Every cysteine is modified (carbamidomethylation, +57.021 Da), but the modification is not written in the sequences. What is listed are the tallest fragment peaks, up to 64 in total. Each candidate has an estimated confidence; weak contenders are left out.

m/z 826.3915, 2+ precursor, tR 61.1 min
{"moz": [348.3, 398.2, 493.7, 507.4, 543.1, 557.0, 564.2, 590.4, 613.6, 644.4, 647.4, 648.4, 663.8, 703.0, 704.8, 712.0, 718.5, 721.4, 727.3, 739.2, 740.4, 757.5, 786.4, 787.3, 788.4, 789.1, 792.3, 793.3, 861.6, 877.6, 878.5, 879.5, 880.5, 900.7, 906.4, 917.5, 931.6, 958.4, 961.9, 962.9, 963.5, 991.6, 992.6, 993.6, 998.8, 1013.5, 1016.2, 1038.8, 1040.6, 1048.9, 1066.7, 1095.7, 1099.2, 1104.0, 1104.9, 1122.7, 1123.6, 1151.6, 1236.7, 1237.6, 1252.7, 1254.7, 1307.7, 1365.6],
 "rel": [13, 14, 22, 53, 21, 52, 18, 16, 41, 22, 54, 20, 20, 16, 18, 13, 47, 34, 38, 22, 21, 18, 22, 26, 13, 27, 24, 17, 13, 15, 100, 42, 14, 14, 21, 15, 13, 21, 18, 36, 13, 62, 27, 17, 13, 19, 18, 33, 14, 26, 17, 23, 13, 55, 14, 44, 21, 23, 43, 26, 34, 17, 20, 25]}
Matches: {"GSVTANMLCAGLESGGK": "99%"}
Modifications: only the fixed ones; Chemical formula: C66H114N20O25S2; Calculated monoisotopic mass: 1650.7705 Da; Precursor error: -1.3 ppm; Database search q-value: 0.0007; Source protein: Mannan-binding lectin serine protease 2 (MASP2, O00187); Location: 610-626; Taxon: Homo sapiens; Measured neutral mass: 1650.768 Da; Stretches of unproven order: G1-T4, L12-E13, S14-K17
Assignments: 348.3 -> y4 | 398.2 -> b5-H2O | 590.4 -> y6 | 644.4 -> b7-NH3 | 647.4 -> y7 | 648.4 -> y7+i | 718.5 -> y8 | 757.5 -> b8-NH3 | 878.5 -> y9 | 879.5 -> y9+i | 917.5 -> b9-NH3 | 991.6 -> y10 | 992.6 -> y10+i | 1122.7 -> y11 | 1123.6 -> y11+i | 1236.7 -> y12 | 1237.6 -> y12+i | 1307.7 -> y13

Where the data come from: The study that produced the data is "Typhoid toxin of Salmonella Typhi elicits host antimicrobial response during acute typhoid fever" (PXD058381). Derived from Homo sapiens. Recorded for this sample: material: blood plasma, immunodepleted of 14 abundant proteins. Protease used: trypsin. Acquisition: CID on LTQ Orbitrap Elite. Low-resolution MS/MS; allow 0.5 m/z on fragment masses.